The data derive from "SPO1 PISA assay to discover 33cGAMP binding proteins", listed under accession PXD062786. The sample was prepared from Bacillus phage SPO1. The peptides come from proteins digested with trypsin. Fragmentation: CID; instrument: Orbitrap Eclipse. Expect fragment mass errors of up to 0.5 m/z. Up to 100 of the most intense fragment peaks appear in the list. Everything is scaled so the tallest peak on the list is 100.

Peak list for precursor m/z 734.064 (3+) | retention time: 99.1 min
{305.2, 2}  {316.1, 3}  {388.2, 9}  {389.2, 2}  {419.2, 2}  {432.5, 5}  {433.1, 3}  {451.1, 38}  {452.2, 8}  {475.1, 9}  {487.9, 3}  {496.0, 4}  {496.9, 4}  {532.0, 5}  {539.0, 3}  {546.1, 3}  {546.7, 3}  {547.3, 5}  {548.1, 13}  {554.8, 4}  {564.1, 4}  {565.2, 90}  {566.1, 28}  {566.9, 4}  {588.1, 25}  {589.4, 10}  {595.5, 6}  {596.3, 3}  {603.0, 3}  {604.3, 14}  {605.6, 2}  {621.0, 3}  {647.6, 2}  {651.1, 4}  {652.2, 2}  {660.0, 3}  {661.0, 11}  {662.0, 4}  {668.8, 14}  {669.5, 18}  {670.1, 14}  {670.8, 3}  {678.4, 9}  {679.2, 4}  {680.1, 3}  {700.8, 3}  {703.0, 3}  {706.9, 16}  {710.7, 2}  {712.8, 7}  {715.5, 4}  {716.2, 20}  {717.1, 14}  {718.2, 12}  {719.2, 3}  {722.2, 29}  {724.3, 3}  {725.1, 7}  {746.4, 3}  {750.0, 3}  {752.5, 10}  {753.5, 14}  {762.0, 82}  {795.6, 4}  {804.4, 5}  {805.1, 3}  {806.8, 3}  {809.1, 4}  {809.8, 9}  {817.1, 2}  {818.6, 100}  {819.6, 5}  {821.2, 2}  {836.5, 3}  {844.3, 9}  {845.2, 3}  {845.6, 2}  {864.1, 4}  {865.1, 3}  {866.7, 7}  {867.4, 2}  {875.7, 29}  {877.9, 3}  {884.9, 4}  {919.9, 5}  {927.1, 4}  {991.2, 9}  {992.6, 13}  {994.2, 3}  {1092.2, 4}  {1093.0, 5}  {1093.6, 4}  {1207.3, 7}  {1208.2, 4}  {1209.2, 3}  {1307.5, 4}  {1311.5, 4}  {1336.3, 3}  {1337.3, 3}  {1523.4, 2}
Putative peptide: [TMTpro]-GLIQQM[Oxidation]TDEEGLNK[TMTpro]
Est. probability: 99%
Explained intensity: 57%
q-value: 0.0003
Order not shown by the fragments: T7-D8, E10-G11
Fragment matches:
| m/z | ion |
|---|---|
| 451.1 | y1 |
| 452.2 | y1 13C |
| 475.1 | b2 |
| 548.1 | y2-17 |
| 565.2 | y2 |
| 566.1 | y2 13C |
| 588.1 | b3 |
| 604.3 | b8^2 |
| 668.8 | b9^2 |
| 670.1 | y9-17^2 or y9-18^2 |
| 678.4 | y3 or y9^2 |
| 716.2 | b4 |
| 762.0 | b11^2 |
| 806.8 | y11^2 |
| 809.8 | b12-18^2 or b12-17^2 |
| 818.6 | b12^2 |
| 844.3 | b5 |
| 845.2 | b5 13C |
| 875.7 | b13^2 |
| 919.9 | y13^2 |
| 991.2 | b6 |